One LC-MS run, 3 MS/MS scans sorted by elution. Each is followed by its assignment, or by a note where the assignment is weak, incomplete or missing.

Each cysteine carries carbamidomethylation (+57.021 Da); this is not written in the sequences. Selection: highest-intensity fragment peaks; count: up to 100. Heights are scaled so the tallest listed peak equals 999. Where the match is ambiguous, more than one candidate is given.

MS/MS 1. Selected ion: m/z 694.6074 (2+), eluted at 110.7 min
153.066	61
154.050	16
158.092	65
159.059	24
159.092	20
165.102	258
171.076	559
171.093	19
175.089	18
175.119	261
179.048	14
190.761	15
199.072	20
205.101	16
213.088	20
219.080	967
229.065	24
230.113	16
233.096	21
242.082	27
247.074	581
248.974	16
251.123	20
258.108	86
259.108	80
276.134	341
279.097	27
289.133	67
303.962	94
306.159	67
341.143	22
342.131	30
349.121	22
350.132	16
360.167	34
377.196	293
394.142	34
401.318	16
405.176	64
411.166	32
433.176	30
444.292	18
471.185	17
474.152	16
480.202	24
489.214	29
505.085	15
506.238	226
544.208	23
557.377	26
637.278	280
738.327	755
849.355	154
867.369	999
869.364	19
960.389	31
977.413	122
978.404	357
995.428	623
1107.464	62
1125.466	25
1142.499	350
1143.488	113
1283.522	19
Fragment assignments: no ion series assigned
Best candidate: unknown

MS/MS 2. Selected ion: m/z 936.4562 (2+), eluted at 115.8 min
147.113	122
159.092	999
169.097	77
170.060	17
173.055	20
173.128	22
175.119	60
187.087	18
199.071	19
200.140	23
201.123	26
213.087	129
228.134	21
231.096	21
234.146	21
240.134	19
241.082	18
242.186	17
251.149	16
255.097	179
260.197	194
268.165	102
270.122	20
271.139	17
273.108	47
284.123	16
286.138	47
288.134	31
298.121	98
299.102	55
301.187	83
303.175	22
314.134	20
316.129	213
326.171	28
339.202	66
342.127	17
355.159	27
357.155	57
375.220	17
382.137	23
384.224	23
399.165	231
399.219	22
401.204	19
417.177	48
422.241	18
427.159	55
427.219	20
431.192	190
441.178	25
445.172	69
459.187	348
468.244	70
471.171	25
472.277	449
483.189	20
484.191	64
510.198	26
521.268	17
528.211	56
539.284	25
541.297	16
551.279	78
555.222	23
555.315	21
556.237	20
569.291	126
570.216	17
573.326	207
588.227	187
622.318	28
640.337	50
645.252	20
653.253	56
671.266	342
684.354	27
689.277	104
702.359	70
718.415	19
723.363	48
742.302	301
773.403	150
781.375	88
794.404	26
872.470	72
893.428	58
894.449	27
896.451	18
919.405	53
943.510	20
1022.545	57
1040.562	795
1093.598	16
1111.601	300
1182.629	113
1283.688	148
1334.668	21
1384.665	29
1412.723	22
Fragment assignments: 147.113 [y1 +K], 301.187 [y3 +PG], 521.268 [y5 +GY], 622.318 [y6 +T], 723.363 [y7 +T], 794.404 [y8 +A], 1384.665 [y13], 357.155 [b3-H2O], 159.092 [immonium W]
Best candidate: WSTISENLFATTGYPGK 50%; something unlisted 50%

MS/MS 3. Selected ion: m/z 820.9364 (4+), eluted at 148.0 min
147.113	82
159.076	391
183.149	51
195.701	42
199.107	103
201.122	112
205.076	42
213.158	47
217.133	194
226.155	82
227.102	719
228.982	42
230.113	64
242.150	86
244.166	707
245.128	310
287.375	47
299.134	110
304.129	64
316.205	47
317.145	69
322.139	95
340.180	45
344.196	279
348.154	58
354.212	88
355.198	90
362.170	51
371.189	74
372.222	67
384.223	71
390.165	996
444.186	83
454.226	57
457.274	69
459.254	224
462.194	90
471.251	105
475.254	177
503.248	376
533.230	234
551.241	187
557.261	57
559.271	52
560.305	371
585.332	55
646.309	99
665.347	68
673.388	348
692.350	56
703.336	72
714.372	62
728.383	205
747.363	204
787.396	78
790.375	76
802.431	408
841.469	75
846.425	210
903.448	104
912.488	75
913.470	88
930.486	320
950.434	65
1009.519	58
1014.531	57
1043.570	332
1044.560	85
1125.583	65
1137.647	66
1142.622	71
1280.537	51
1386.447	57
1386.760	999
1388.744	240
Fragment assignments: no ion series assigned
Best candidate: unknown

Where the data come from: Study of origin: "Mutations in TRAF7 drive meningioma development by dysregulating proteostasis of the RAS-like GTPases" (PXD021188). This one is from Homo sapiens. Proteolytic enzyme: trypsin. MS used: Q Exactive HF.